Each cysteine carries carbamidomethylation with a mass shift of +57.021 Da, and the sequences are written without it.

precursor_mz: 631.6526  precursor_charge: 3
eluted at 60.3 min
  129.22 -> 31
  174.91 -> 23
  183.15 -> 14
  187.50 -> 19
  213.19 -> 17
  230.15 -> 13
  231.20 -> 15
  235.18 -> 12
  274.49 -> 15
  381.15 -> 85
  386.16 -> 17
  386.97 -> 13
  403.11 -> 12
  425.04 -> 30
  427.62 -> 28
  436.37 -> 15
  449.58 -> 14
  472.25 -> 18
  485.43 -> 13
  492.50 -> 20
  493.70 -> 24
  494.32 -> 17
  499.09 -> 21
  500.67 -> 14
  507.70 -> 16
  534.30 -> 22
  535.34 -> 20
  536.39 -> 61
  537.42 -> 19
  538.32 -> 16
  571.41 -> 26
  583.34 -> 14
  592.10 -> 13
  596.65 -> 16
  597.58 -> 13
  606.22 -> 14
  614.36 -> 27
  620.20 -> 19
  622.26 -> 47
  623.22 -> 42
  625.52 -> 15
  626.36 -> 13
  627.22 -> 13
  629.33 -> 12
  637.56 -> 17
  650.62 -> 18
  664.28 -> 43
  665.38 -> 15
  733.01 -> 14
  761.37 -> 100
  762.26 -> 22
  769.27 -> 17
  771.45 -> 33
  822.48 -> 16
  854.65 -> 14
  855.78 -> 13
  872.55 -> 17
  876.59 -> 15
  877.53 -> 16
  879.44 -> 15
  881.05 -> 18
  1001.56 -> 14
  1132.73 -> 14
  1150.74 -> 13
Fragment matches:
- y1, 174.91
- y7++, 381.15
- b7++, 386.16
- y4, 494.32
- b5, 571.41
- y6, 664.28
- y6 M+1, 665.38
- y7, 761.37
- y7 M+1, 762.26
- b7, 771.45
- b8, 872.55
- b9, 1001.56
- b10, 1132.73
Peptide candidates:
1. KEISIAETEMPGLMSTR, 99%
Modifications: none | Mass error: -1.2 ppm | Explained intensity: 31% | Bonds covered: 8 of 16 | Source protein: Adenosylhomocysteinase (ahcY, A9VYP7) | Organism: Methylorubrum extorquens

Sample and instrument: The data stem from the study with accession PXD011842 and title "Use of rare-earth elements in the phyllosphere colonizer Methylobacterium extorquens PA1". The sample is from Methylorubrum extorquens PA1. Conditions of this sample: strain: PA1; material: bacterial cells; setting: in planta (Arabidopsis thaliana phyllosphere). The digest was prepared with trypsin. Instrument: Orbitrap Fusion, HCD. MS2 resolution: low (0.5 m/z tolerance).